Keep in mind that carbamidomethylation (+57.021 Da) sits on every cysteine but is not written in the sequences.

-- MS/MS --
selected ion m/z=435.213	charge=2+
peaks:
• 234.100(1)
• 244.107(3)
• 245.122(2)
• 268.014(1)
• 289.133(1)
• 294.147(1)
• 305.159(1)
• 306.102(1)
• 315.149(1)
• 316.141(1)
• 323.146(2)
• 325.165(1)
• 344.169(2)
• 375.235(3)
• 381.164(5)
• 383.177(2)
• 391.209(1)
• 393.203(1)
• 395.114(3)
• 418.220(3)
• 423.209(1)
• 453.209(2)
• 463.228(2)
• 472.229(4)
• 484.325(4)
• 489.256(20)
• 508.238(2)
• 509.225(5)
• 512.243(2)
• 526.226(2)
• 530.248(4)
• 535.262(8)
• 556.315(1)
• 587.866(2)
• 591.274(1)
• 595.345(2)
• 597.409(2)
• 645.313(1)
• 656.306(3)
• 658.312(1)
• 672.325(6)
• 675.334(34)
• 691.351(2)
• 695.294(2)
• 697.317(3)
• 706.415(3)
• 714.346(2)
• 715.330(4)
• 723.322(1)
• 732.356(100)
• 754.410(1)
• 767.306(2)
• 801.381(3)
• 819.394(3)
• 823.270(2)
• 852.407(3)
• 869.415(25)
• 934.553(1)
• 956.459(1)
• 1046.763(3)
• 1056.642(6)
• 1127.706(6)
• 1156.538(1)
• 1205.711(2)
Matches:
1. HGWAGWR: 99%
Molecular formula: C41H52N14O8
Explained intensity: 64%
Protein: A-kinase anchor protein 12 (Akap12, Q9WTQ5)
Taxon: Mus musculus
Termini: one end was not made by the enzyme
Explained peaks: internal GW at 244.107; y2-NH3 at 344.169; b3 at 381.164; y3 at 418.220; y4-NH3 at 472.229; y4 at 489.256; b5 at 509.225; y5-NH3 at 658.312; y5 at 675.334; y6-NH3 at 715.330; y6 at 732.356; precursor at 869.415

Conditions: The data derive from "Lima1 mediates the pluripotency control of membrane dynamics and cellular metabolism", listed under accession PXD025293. The sample was taken from Mus musculus. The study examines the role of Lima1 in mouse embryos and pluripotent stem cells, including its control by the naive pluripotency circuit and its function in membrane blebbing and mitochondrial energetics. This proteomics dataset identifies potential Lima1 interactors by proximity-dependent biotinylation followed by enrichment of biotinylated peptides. The sample: treatment: proximity-dependent biotinylation of Lima1 interactors; extract: anti-biotin antibody enrichment of biotinylated peptides. For digestion, trypsin was used. Mass spectrometer: timsTOF Pro. Fragment m/z values are singly charged equivalents where a charge could be assigned, and as recorded otherwise.